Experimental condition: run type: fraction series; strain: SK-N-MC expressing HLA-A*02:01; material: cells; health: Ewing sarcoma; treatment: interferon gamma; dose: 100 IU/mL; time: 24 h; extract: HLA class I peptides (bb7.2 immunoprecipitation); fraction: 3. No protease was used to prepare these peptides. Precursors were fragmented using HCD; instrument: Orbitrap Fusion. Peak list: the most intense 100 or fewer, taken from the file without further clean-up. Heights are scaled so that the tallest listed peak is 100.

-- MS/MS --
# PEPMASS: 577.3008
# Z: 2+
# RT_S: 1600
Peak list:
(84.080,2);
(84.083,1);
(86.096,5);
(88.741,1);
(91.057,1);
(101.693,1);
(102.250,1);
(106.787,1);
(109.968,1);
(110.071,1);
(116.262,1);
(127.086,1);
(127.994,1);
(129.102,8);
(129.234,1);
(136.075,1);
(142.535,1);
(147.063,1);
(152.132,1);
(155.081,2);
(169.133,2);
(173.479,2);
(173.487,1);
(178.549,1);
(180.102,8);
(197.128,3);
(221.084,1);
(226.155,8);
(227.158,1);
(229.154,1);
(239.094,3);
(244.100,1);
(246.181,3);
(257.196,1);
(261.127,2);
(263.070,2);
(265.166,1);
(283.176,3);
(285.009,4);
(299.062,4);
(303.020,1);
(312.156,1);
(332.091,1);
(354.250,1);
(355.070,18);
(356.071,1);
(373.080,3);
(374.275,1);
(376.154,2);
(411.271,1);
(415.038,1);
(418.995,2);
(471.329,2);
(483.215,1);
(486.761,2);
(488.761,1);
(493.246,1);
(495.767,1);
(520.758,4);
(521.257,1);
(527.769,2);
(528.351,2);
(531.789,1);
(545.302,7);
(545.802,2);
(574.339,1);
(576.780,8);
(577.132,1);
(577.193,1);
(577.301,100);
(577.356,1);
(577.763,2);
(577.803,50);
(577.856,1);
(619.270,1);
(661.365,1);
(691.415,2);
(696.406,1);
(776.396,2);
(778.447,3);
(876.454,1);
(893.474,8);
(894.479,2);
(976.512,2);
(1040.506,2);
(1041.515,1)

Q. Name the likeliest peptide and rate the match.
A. LM[Oxidation]DSYGPKKV (0.99)

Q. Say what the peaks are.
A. [(577.301, "p++"), (577.803, "p++ isotope"), (893.474, "y8"), (545.302, "p-CH4SO++"), (86.096, "immonium L/I"), (520.758, "y9++"), (283.176, "GPK internal"), (246.181, "y2"), (197.128, "b2-CH4SO"), (778.447, "y7"), (894.479, "y8 isotope"), (528.351, "y5"), (261.127, "b2"), (84.080, "immonium K-NH3"), (545.802, "p-CH4SO++ isotope"), (691.415, "y6"), (1040.506, "y9"), (976.512, "y9-CH4SO"), (376.154, "b3"), (471.329, "y4"), (354.250, "PKK internal"), (136.075, "immonium Y"), (488.761, "y9-CH4SO++"), (312.156, "b3-CH4SO"), (521.257, "y9++ isotope"), (374.275, "y3"), (876.454, "y8-NH3"), (1041.515, "y9 isotope"), (619.270, "b6-CH4SO"), (411.271, "GPKK internal"), (229.154, "y2-NH3")]

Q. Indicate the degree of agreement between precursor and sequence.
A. The deviation from the calculated m/z of 577.2997 is +1.9 ppm.